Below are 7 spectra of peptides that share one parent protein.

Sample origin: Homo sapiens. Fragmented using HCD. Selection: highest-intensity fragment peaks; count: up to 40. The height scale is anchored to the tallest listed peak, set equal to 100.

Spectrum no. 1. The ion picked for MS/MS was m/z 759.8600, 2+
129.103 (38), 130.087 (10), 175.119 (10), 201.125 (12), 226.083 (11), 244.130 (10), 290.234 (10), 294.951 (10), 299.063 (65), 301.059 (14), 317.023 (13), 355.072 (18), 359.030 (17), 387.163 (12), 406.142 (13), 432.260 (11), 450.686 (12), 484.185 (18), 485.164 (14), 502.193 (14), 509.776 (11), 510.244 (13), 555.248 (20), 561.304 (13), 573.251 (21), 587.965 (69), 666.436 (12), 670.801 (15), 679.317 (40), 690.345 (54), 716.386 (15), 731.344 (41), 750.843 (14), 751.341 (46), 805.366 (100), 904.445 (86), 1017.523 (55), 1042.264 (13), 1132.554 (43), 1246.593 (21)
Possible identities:
1. GSQNDLVDEEKER (confidence 0.99)
Assignments: 175.119: y1, 387.163: b4, 432.260: y3, 484.185: b5-H2O, 485.164: b5-NH3, 502.193: b5, 561.304: y4, 679.317: y11-NH3++, 690.345: y5, 731.344: y12++, 750.843: p-H2O++, 751.341: p-NH3++, 805.366: y6, 904.445: y7, 1017.523: y8, 1132.554: y9, 1246.593: y10

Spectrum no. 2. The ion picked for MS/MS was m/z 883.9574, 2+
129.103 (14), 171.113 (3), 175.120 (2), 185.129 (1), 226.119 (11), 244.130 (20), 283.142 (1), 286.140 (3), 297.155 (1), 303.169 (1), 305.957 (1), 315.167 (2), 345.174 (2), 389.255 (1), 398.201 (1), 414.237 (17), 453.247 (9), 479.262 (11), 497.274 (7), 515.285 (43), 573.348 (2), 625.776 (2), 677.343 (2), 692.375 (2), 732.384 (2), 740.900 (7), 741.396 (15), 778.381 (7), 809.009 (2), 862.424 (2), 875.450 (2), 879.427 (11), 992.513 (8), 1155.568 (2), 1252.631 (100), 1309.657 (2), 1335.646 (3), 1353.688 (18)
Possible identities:
1. VADKTPYLTMEEITR (confidence 0.99)
Assignments: 171.113: b2, 175.120: y1, 244.130: internal DK, 286.140: b3, 315.167: internal ADK, 389.255: y3, 414.237: b4, 497.274: b5-H2O, 515.285: b5, 677.343: y11++, 732.384: y12-H2O++, 741.396: y12++, 778.381: y6, 875.450: p-NH3++, 879.427: y7, 992.513: y8, 1155.568: y9, 1252.631: y10, 1353.688: y11

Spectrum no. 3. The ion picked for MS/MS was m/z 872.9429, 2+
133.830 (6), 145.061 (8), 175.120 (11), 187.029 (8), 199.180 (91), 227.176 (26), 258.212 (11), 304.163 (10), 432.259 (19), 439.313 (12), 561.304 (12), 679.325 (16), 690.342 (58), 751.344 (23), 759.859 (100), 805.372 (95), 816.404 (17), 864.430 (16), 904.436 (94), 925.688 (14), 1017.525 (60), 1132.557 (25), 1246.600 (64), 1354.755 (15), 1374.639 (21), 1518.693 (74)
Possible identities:
1. LIGSQNDLVDEEKER (confidence 0.99)
Assignments: 145.061: internal GS, 175.120: y1, 199.180: a2, 227.176: b2, 304.163: y2, 432.259: y3, 561.304: y4, 679.325: y11-NH3++, 690.342: y5, 751.344: y13-NH3++, 759.859: y13++, 805.372: y6, 816.404: y14++, 864.430: p-NH3++, 904.436: y7, 1017.525: y8, 1132.557: y9, 1246.600: y10, 1374.639: y11, 1518.693: y13

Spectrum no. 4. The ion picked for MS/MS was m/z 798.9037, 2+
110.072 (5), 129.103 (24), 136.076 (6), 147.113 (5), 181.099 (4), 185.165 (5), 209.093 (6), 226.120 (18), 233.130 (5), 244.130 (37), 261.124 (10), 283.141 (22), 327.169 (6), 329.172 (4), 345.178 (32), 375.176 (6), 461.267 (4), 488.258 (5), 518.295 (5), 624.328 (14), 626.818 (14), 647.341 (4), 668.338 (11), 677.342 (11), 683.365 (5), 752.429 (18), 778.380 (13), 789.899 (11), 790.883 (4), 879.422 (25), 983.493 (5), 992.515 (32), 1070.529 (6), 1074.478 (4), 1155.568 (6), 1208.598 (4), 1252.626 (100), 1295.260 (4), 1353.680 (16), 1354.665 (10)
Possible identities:
1. DKTPYLTMEEITR (confidence 0.99)
Assignments: 136.076: Y immonium, 226.120: b2-H2O, 233.130: internal PY-CO, 244.130: b2, 261.124: internal PY, 327.169: b3-H2O, 345.178: b3, 518.295: y4, 626.818: y10++, 647.341: y5, 668.338: y11-H2O++, 677.342: y11++, 778.380: y6, 789.899: p-H2O++, 879.422: y7, 992.515: y8, 1155.568: y9, 1252.626: y10, 1353.680: y11

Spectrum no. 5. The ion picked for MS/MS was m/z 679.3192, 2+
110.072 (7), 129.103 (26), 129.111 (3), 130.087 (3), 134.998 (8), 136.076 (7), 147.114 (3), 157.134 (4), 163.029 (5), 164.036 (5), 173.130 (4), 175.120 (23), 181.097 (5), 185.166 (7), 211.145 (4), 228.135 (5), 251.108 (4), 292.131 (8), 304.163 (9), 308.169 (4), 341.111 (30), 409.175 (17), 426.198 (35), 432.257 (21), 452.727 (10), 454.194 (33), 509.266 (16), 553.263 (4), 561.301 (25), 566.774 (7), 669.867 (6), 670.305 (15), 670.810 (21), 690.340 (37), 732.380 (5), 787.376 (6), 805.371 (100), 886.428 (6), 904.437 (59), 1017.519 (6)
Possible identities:
1. [Gln->pyro-Glu]-QNDLVDEEKER (confidence 0.99)
Assignments: 175.120: y1, 304.163: y2, 341.111: b3, 426.198: a4, 432.257: y3, 452.727: y7++, 454.194: b4, 509.266: y8++, 553.263: b5, 561.301: y4, 566.774: y9++, 670.305: p-H2O++, 670.810: p-NH3++, 690.340: y5, 805.371: y6, 886.428: y7-H2O, 904.437: y7, 1017.519: y8

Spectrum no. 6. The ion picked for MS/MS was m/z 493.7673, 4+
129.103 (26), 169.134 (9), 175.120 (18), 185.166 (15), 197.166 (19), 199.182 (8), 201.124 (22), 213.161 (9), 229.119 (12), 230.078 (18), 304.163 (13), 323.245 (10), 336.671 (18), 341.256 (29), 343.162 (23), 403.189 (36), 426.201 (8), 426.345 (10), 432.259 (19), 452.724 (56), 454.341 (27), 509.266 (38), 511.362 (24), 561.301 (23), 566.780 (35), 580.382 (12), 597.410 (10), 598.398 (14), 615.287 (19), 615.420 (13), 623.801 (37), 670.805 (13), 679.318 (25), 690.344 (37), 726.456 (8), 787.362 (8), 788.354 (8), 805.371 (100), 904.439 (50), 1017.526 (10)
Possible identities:
1. KVLIGSQNDLVDEEKER (confidence 0.99)
Assignments: 175.120: y1, 185.166: internal VL-CO, 201.124: internal DL-CO, 213.161: internal VL, 229.119: internal DL, 230.078: internal ND, 304.163: y2, 323.245: b3-H2O, 336.671: y5-H2O++, 341.256: b3, 343.162: internal NDL, 403.189: y6++, 426.345: a4, 432.259: y3, 452.724: y7++, 454.341: b4, 509.266: y8++, 511.362: b5, 561.301: y4, 566.780: y9++, 580.382: b6-H2O, 598.398: b6, 615.287: y10-NH3++, 623.801: y10++, 679.318: y11-NH3++, 690.344: y5, 726.456: b7, 787.362: y6-H2O, 805.371: y6, 904.439: y7, 1017.526: y8

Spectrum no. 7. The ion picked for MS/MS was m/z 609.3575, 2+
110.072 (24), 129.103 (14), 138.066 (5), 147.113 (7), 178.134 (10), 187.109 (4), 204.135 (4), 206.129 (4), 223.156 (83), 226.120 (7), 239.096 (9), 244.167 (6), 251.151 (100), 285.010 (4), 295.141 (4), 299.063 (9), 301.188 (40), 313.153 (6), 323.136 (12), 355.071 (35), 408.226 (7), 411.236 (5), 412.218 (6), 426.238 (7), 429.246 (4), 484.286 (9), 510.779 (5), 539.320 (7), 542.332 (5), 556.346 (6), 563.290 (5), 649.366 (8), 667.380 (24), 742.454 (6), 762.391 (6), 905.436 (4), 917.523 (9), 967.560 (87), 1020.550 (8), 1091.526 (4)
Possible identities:
1. HLPQSILQPGK (confidence 0.99)
Assignments: 110.072: H immonium, 129.103: y1-H2O, 147.113: y1, 187.109: y2-NH3, 204.135: y2, 223.156: a2, 226.120: internal PQ, 251.151: b2, 295.141: internal PQS-H2O, 301.188: y3, 313.153: internal PQS, 411.236: y4-H2O, 412.218: y4-NH3, 426.238: internal LPQS, 429.246: y4, 484.286: y9++, 539.320: internal PQSIL, 542.332: y5, 563.290: b5, 667.380: internal PQSILQ, 742.454: y7, 917.523: b8, 967.560: y9

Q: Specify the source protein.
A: Protein THEMIS (THEMIS, Q8N1K5).

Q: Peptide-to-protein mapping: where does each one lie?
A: VADKTPYLTMEEITR (89-103), DKTPYLTMEEITR (91-103), HLPQSILQPGK (295-305), KVLIGSQNDLVDEEKER (606-622), LIGSQNDLVDEEKER (608-622), GSQNDLVDEEKER (610-622), QNDLVDEEKER (612-622).

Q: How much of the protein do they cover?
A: 43 of 641 residues covered (7%).